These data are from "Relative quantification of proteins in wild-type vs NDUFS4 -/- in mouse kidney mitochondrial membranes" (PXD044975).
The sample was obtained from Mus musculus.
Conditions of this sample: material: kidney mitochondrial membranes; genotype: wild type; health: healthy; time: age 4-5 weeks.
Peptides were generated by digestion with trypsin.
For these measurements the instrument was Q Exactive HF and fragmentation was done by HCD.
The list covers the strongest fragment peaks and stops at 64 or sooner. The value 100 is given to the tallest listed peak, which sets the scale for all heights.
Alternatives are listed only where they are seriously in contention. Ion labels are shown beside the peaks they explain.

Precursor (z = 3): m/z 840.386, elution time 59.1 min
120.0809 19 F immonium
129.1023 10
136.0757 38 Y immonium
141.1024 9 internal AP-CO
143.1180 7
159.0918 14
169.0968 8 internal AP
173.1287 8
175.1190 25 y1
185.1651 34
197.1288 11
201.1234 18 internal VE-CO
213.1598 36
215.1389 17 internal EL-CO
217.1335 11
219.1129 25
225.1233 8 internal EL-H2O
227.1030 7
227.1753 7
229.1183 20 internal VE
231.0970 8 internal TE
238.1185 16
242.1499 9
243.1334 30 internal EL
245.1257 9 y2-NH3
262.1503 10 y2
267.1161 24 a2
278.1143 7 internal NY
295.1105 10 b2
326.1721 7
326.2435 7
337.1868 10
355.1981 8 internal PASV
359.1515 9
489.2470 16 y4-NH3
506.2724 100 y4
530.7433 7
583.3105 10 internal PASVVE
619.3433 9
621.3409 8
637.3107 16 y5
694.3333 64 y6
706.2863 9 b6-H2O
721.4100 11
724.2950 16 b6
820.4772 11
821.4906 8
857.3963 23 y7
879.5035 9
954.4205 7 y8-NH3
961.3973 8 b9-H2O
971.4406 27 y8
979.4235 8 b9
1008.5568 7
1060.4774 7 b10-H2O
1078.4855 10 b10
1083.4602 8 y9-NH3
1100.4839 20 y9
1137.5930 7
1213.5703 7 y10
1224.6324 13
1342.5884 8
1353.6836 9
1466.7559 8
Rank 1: YMTEQAPASVVELENYGMPFSR (high, 90%)
Modified residues: none
Chemical formula: C111H167N27O36S2
Intensity explained: 64%
Source protein: Succinate dehydrogenase [ubiquinone] flavoprotein subunit, mitochondrial (Sdha, Q8K2B3)
Residues: 141-162
Taxon: Mus musculus
Measured neutral mass: 2518.136 Da
Peptide ends: one end was not made by the enzyme